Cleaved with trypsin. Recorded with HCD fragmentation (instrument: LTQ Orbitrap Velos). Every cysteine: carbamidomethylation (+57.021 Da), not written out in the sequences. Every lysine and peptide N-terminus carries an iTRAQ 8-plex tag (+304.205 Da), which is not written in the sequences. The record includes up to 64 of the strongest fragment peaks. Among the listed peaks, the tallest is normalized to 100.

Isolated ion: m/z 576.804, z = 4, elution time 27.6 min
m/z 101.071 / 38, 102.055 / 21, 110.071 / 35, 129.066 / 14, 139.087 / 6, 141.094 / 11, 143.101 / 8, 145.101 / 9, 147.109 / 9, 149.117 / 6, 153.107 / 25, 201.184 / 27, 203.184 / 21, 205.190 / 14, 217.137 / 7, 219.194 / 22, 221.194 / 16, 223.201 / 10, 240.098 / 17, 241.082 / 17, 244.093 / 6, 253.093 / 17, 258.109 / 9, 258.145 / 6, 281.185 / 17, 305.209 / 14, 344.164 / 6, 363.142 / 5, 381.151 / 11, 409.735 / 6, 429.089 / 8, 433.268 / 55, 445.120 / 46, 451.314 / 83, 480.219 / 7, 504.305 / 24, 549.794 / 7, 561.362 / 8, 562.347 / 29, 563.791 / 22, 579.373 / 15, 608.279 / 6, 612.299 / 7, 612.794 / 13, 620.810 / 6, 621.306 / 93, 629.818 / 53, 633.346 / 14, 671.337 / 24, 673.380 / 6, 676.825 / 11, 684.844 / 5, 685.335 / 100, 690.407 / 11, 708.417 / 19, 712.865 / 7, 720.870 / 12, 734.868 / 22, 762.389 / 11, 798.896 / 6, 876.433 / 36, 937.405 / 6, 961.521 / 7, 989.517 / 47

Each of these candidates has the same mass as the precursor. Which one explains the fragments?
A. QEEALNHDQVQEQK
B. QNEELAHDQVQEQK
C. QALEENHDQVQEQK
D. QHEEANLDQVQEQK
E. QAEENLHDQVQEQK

Answer E: QAEENLHDQVQEQK. b and y ions that find a matching peak: 11 for A, 10 for B, 11 for C, 9 for D and 14 for E.

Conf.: confident, 99%
What each peak is:
mz,ion
451.314,y_1
579.373,y_2
708.417,y_3
433.268,b_1
504.305,b_2
633.346,b_3
762.389,b_4
876.433,b_5
989.517,b_6
563.791,b_7++
621.306,b_8++
685.335,b_9++
734.868,b_10++
798.896,b_11++
561.362,y_2-H2O
562.347,y_2-NH3
690.407,y_3-H2O
409.735,y_4-H2O++
612.299,b_8-H2O++
612.794,b_8-NH3++
676.825,b_9-NH3++
961.521,a_6
240.098,internal QE-H2O
244.093,internal EN
253.093,internal HD
258.109,internal QE
381.151,internal HDQ
480.219,internal NLHD
101.071,Imm-Q
102.055,Imm-E
110.071,Imm-H
305.209,whole tag